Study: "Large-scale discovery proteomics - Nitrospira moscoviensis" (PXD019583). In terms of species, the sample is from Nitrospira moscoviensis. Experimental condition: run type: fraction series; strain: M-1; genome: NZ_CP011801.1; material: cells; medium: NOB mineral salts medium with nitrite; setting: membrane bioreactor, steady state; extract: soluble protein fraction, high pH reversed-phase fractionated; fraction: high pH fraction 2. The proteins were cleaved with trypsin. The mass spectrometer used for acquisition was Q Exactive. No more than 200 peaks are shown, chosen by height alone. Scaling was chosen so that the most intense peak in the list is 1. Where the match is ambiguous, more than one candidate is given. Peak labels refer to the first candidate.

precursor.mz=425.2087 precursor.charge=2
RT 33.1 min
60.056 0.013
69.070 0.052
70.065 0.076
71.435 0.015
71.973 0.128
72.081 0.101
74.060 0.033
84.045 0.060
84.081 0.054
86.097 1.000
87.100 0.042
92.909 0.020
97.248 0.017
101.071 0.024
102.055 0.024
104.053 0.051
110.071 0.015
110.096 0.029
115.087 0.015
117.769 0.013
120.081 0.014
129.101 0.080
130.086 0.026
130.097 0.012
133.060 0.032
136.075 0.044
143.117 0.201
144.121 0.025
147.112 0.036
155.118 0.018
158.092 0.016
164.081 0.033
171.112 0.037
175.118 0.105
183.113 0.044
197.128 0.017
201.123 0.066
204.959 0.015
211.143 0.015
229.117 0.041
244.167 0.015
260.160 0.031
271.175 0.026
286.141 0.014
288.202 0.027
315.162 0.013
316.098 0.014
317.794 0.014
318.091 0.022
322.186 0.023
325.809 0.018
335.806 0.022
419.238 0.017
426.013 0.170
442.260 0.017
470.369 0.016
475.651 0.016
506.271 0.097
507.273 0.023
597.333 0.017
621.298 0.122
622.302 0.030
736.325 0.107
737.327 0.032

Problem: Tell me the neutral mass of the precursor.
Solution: 848.403 Da; that is (m/z − 1.00728) times 2.

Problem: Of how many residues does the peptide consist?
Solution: The peptide is 7 residues long.

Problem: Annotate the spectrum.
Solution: 175.118 is y1+, 288.202 is y2+, 419.238 is y3+, 506.271 is y4+, 621.298 is y5+, 736.325 is y6+, 229.117 is b2+, 158.092 is y1-NH3+, 271.175 is y2-NH3+, 201.123 is a2+, 318.091 is internal DDS, 86.097 is Imm-L/I, 104.053 is Imm-M, 87.100 is Imm-L/I 13C, 507.273 is y4+ 13C, 622.302 is y5+ 13C, 737.327 is y6+ 13C

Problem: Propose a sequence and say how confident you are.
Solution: IDDSMLR, probability 0.99

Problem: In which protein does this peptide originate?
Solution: Metal-dependent carboxypeptidase (NITMOv2_0918, A0A0K2G9S9), residues 204 to 210.

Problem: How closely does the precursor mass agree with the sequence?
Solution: From the calculated m/z, 425.2104, an error of -3.9 ppm follows.